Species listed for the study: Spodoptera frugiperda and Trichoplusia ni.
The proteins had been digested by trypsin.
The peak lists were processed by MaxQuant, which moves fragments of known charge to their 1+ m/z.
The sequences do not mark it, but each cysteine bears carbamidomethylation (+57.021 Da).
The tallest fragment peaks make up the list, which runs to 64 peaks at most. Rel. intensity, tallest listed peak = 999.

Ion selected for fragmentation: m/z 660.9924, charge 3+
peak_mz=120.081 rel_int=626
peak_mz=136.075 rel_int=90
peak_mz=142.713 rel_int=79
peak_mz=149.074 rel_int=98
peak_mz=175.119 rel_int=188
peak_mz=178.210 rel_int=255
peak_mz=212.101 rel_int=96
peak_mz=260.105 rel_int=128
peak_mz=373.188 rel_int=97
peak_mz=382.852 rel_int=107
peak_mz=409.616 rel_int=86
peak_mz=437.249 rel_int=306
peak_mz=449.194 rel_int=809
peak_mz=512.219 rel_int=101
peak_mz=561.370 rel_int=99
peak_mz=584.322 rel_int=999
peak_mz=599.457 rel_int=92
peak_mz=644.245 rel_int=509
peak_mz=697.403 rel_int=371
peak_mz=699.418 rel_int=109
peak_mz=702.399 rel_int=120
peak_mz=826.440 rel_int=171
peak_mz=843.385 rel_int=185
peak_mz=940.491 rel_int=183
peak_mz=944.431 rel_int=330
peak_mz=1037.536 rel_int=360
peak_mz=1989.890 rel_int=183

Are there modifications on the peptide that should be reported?
None.

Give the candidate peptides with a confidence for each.
#1 MQIAHFDTPNELFYVR (99%)

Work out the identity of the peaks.
  120.081 F immonium
  136.075 Y immonium
  175.119 y1
  212.101 internal PN
  260.105 b2
  373.188 b3
  437.249 y3
  584.322 y4
  697.403 y5
  826.440 y6
  843.385 b7
  940.491 y7
  944.431 b8
  1037.536 y8